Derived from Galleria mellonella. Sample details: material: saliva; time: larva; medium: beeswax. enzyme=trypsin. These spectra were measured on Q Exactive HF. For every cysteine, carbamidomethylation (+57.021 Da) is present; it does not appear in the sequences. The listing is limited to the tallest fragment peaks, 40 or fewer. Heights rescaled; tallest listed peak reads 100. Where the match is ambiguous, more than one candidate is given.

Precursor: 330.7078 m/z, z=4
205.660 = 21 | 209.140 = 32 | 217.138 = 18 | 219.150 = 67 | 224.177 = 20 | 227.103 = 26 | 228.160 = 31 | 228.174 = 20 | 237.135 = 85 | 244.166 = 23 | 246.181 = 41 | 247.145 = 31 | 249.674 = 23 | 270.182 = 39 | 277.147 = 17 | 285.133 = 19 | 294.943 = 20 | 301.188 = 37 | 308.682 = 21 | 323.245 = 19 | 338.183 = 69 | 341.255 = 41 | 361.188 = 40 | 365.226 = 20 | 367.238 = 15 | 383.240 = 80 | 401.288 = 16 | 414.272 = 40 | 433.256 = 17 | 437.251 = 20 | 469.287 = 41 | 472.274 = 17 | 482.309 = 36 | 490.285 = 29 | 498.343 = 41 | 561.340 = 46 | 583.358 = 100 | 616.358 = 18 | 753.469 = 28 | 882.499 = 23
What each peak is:
ion	m/z
y2	246.181
y3	383.240
y4	482.309
y5	583.358
y7	753.469
y8	882.499
y9(2+)	490.285
b2	228.174
b3	341.255
b9(2+)	469.287
b3-18	323.245
internal TVH	338.183
internal TVHV	437.251
Call: VKIPEGLTVHVK (0.99)
Mods: none
Elemental formula: C61H106N16O16
Calculated mass: 1318.7973 Da
Precursor error: +3.6 ppm
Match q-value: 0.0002
Neutral mass: 1318.802 Da